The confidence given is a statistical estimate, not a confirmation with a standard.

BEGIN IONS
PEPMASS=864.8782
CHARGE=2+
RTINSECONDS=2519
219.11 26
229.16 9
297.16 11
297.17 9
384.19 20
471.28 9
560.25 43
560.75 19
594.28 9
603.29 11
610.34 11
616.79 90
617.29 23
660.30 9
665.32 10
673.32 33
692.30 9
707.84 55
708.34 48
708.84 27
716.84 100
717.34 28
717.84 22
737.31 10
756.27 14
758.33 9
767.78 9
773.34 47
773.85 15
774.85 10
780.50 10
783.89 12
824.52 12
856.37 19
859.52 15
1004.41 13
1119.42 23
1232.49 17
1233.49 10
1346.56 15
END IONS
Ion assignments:
mz,ion
297.16,y2 +MF
384.19,y3 +S
610.34,y5 +IL
1004.41,b8
1119.42,b9 +D
560.25,b9++
1232.49,b10 +I
616.79,b10++
673.32,b11++ +L
716.84,b12++ +S
707.84,b12-H2O++
773.34,b13-H2O++
1233.49,b10 M+1
Likeliest peptide: RC[Carbamidomethyl]DLSNEEDILSMF
Estimated confidence: good
Mods: carbamidomethylation on C2
Molecular formula: C71H113N19O27S2
Monoisotopic mass: 1727.7495 Da
Protein match: Dehydrogenase/reductase SDR family member 11 (DHRS11, Q6UWP2)
Species: Homo sapiens
Measured neutral mass: 1727.742 Da
Order not shown by the fragments: R1-E8, M13-F14

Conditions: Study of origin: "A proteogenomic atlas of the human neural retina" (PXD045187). Species: Homo sapiens. Digested with chymotrypsin. Instrument for these spectra: timsTOF Pro 2. The fragment scans are low resolution (about ±0.5 m/z).